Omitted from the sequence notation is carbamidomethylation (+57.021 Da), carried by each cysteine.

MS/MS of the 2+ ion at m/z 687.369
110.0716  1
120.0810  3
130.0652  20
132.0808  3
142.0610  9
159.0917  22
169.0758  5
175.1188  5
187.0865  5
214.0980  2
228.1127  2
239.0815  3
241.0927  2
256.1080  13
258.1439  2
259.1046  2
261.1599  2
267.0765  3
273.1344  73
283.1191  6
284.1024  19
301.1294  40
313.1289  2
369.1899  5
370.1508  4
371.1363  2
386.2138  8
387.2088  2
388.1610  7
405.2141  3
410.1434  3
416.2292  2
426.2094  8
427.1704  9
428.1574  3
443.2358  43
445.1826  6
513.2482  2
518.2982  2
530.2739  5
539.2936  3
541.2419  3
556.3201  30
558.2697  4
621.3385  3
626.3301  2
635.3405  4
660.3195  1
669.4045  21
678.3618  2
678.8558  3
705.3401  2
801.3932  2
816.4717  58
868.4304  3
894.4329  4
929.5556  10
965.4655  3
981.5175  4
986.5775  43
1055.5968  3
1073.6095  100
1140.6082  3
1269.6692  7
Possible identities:
1) NWSGIFIIGPNR | near certain
Mods: none | Chemical formula: C64H96N18O16 | Precursor neutral mass: 1372.723 Da
Fragment matches:
- y1, 175.12
- y3, 386.21
- y4, 443.24
- y5, 556.32
- y6, 669.40
- y7, 816.47
- y8, 929.56
- y9, 986.58
- y10, 1073.61
- b2, 301.13
- b3, 388.16
- b4, 445.18
- b5, 558.27
- b6, 705.34
- y3-NH3, 369.19
- y4-NH3, 426.21
- y5-NH3, 539.29
- y10-H2O, 1055.60
- y11-H2O²⁺, 621.34
- b2-H2O, 283.12
- b2-NH3, 284.10
- b3-H2O, 370.15
- b3-NH3, 371.14
- b4-H2O, 427.17
- b4-NH3, 428.16
- b5-NH3, 541.24
- b7-NH3, 801.39
- a2, 273.13
- a5, 530.27
- prec-H2O²⁺, 678.36
- prec-NH3²⁺, 678.86
- internal SGI, 258.14
- internal IF, 261.16
- internal SGIF, 405.21
- immonium F, 120.08
- immonium W, 159.09

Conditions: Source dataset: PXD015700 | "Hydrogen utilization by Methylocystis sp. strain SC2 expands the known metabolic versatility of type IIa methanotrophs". The sample was taken from Methylocystis hydrogenophila. Sample details: strain: SC2; material: cells. Peptides were produced with trypsin as the protease. Instrument: Q Exactive.